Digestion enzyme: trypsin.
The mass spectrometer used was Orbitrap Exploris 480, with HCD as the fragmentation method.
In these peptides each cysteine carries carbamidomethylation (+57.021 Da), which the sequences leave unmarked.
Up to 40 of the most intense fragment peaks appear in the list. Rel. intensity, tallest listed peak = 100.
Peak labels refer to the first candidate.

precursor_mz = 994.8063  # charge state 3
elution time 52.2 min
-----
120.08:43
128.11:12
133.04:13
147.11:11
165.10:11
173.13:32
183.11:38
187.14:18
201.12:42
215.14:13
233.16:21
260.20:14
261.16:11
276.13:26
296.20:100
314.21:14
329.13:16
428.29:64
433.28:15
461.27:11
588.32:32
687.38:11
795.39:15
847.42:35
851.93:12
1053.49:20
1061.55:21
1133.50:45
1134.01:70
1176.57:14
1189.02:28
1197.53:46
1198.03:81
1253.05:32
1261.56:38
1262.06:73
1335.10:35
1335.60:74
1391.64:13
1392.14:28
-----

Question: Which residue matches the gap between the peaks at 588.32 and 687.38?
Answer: Peak-to-peak difference 99.06; matches valine (V), residue mass 99.07.

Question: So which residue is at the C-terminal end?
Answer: K, lysine.

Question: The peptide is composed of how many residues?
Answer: It has 24 residues.

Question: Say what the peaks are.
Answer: 147.11 is y1; 260.20 is y2; 428.29 is y4; 588.32 is y5; 687.38 is y6; 847.42 is y7; 1061.55 is y9; 1176.57 is y10; 795.39 is y13++; 851.93 is y14++; 1053.49 is y17++; 1133.50 is y18++; 1197.53 is y19++; 1261.56 is y20++; 1335.10 is y21++; 1391.64 is y22++; 201.12 is b2; 314.21 is b3; 461.27 is b4; 1198.03 is b19++; 1253.05 is y20-NH3++; 183.11 is b2-H2O; 296.20 is b3-H2O; 173.13 is a2; 433.28 is a4; 187.14 is int(TL-CO); 215.14 is int(TL); 233.16 is int(LF-CO); 261.16 is int(LF); 276.13 is int(FQ); 329.13 is int(CPA); 120.08 is imm F; 133.04 is imm C(cam); 1134.01 is y18++ 13C; 1262.06 is y20++ 13C; 1335.60 is y21++ 13C; 1392.14 is y22++ 13C

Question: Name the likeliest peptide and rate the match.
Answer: VTLFQQCCNELRQEDTICVCPALK (prob. 0.99)

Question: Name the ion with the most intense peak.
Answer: You are looking at b3-H2O at m/z 296.20, which corresponds to the first 3 residues (VTL), charge 1+ after loss of water.

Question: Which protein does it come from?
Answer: Bifunctional inhibitor/plant lipid transfer protein/seed storage helical domain-containing protein (HID58_080652, A0ABQ7Y893, Brassica napus), residues 91 to 114; number of other genes with the same peptide: 1.

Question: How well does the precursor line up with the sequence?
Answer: Expected m/z 994.8029; deviation +3.5 ppm.

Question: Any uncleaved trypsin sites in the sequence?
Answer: Total missed: 1 (after R12).